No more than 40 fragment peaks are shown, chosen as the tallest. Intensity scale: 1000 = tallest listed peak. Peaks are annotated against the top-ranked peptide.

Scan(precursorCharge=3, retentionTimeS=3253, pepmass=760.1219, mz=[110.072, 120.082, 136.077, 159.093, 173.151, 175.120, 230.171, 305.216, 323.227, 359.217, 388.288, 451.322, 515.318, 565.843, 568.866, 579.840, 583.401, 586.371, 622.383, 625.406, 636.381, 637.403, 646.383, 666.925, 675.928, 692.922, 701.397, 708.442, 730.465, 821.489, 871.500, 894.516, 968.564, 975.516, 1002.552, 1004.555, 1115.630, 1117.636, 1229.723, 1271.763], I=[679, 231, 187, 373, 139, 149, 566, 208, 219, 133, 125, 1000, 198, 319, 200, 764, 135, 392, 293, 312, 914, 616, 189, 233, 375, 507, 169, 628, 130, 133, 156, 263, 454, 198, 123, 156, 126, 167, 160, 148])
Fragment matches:
y1	451.32
y2	637.40
y3	708.44
y4	894.52
b3 2+	515.32
b4 2+	579.84
b5	1271.76
b5 2+	636.38
b6 2+	692.92
b8 2+	821.49
immonium Y	136.08
immonium W	159.09
cleaved tag	305.22
Leading candidate: [TMTpro]-K[TMTpro]YEELLWAWK[TMTpro]
Estimated confidence: secure
Lower-ranked matches: none
PTMs: a TMTpro tag on the N-terminus, a TMTpro tag on K1 and a TMTpro tag on K10; Formula: C92[13C]21H171N17[15N]6O25; Calculated mass: 2277.3343 Da; Source protein: Angiotensin-converting enzyme (Ace, P09470); Protein positions: 784-793; Organism: Mus musculus

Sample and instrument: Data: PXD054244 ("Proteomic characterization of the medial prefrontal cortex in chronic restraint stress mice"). Species: Mus musculus. Sample details: material: medial prefrontal cortex. Protein cleavage by trypsin. The data come from Orbitrap Fusion Lumos.